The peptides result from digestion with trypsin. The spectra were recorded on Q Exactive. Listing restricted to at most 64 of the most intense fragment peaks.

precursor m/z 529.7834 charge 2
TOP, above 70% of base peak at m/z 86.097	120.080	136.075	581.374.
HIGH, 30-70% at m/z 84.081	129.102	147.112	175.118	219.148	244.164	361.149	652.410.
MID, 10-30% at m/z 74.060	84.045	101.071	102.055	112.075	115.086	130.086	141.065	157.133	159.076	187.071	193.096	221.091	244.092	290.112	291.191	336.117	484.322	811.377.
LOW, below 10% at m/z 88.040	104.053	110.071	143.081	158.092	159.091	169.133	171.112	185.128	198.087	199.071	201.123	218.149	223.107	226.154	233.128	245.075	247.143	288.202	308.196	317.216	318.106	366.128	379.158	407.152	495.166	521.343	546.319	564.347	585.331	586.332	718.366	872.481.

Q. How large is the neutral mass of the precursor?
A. The calculation (m/z − 1.00728) × 2 returns 1057.552 Da.

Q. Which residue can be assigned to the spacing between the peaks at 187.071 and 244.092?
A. The residue mass of glycine (G) is 57.021, which matches the gap of 57.021.

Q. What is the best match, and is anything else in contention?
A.
#1 ADGYAPPLVR (confidence 99%)

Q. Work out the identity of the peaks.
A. 175.118 -> y(1) | 484.322 -> y(4) | 581.374 -> y(5) | 291.191 -> y(5)++ | 652.410 -> y(6) | 187.071 -> b(2) | 244.092 -> b(3) | 407.152 -> b(4) | 158.092 -> y(1)-NH3 | 564.347 -> y(5)-NH3 | 159.076 -> a(2) | 379.158 -> a(4) | 308.196 -> int(PPL) | 336.117 -> int(DGY) | 86.097 -> imm L/I | 88.040 -> imm D | 136.075 -> imm Y

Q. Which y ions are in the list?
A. y1, y4, y5 and y6.

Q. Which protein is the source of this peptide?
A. threonine-phosphate decarboxylase (cobD, A0A0K2GBD4), residues 132 to 141.

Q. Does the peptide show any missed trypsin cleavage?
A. Missed sites: 0.

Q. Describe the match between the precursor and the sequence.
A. Theory gives m/z 529.7851; the error is then -3.2 ppm.